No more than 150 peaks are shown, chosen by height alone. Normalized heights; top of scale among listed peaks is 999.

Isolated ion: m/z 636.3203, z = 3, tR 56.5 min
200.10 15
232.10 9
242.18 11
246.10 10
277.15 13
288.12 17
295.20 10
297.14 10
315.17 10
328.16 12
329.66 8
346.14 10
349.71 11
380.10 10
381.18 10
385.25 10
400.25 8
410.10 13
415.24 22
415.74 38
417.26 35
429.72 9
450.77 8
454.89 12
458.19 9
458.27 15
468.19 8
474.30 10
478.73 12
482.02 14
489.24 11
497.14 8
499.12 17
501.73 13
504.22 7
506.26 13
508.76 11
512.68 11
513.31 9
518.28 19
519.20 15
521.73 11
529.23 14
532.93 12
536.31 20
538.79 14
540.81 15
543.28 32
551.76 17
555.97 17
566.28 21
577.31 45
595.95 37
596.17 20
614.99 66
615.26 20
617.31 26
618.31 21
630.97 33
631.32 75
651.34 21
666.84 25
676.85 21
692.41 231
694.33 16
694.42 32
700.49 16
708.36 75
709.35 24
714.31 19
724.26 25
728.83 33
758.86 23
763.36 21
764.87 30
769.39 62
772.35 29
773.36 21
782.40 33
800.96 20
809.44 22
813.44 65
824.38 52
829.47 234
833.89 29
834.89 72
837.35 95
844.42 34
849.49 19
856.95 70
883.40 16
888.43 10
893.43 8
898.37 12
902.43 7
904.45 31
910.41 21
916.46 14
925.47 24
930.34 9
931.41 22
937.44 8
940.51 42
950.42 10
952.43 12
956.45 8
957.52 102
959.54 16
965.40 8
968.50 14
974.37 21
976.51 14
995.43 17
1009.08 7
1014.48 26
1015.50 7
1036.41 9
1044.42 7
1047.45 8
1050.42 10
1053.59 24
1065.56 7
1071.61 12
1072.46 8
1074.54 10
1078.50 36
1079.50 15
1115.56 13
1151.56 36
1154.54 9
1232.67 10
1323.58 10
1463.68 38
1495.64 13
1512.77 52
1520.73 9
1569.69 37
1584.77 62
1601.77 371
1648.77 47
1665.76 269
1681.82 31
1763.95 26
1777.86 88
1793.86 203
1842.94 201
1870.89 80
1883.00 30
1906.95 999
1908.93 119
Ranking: {"LKGEM(+15.99)M(+15.99)DLQHGSLFLR": 0.90}
Molecular formula: C82H135N23O25S2; Monoisotopic mass: 1905.9441 Da; Error: -2.6 ppm; Bonds covered: 7 of 15; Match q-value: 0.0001; Protein: L-lactate dehydrogenase A chain (LDHA, P00338); Residues: 58-73
What each peak is: 415.24 -> y_7(2+); 417.26 -> y_3-H2O; 614.99 -> p-CH4SO(3+); 666.84 -> y_11(2+); 692.41 -> y_6; 824.38 -> y_14-H2O(2+); 829.47 -> y_7; 837.35 -> b_7; 888.43 -> y_15-H2O(2+); 940.51 -> y_8-NH3; 950.42 -> b_8; 957.52 -> y_8; 1053.59 -> y_9-NH3; 1078.50 -> b_9; 1079.50 -> b_9+i; 1601.77 -> b_14-H2O; 1648.77 -> y_14-NH3; 1665.76 -> y_14; 1793.86 -> y_15; 1906.95 -> p

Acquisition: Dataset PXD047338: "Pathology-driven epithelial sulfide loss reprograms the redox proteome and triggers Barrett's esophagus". The specimen is from Homo sapiens. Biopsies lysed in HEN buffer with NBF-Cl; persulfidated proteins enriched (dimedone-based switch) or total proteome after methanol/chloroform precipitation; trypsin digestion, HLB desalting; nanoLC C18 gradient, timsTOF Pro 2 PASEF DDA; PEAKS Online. The protease used was trypsin. Source instrument: timsTOF Pro 2.